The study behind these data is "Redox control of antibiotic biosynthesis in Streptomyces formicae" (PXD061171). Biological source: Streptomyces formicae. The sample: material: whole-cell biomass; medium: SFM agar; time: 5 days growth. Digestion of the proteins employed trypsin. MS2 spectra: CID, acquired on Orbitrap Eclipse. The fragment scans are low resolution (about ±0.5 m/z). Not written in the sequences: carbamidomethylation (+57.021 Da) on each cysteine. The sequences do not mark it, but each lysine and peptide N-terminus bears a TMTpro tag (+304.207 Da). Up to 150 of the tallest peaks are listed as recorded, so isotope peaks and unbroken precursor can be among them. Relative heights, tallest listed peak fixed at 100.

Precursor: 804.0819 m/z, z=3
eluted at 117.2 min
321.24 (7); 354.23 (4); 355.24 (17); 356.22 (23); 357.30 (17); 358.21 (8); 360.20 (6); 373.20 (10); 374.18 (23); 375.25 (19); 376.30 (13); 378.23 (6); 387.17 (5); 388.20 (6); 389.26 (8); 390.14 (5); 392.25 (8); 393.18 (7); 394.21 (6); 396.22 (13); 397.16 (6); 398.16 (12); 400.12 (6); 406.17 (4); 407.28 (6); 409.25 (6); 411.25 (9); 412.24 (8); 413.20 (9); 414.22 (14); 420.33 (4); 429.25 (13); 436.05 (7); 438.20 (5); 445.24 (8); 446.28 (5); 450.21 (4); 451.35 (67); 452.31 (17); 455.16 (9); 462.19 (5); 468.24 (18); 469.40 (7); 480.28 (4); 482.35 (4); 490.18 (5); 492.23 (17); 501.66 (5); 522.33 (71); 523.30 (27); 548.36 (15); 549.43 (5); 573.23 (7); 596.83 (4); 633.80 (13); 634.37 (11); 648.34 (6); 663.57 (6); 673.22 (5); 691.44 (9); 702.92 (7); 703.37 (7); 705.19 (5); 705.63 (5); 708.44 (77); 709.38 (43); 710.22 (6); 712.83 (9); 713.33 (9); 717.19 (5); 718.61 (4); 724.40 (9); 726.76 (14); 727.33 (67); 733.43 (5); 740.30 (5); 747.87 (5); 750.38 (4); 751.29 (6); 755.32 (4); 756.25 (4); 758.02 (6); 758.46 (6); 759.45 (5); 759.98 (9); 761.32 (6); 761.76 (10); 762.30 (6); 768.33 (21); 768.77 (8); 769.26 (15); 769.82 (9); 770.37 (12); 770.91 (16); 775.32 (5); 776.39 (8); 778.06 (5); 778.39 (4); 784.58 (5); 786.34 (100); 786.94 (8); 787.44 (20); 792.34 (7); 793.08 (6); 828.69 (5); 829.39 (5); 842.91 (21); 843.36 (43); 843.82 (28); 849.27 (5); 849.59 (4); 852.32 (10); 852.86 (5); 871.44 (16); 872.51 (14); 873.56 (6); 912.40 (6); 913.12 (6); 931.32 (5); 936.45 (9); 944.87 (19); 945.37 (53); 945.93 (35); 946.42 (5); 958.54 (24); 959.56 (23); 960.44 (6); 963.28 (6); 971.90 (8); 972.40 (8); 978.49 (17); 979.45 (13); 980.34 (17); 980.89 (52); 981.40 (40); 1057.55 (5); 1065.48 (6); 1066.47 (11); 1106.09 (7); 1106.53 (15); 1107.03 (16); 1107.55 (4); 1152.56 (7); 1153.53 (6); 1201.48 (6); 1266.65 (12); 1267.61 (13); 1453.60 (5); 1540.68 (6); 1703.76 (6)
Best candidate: YGPNLESSGGWSYWAK (almost certain, 99%)
Elemental formula: C100[13C]14H162N22[15N]4O31 | Precursor mass error: -0.5 ppm | Share of listed intensity explained: 35% | Backbone bonds with an ion: 11 of 15 | Protein match: Flagellar hook-length control protein FliK (KY5_7610, A0A291QM47) | Position in protein: 141-156 | Neutral mass: 2409.224 Da | Residues whose order the peaks leave open: G2-L5
Fragment assignments:
708.44 → y3+
522.33 → y2+
727.33 → b11++
451.35 → y1+
945.37 → b14++
980.89 → b15++
843.36 → b13-H2O++
709.38 → y3+ iso1
523.30 → y2+ iso1
958.54 → y5+
468.24 → b1+
978.49 → b6+
452.31 → y1+ iso1
871.44 → y4+
633.80 → b10++
979.45 → b6+ iso1
1266.65 → b10+
691.44 → y3-NH3+
469.40 → b1+ iso1
1152.56 → b8+
1065.48 → b7+
849.59 → b5+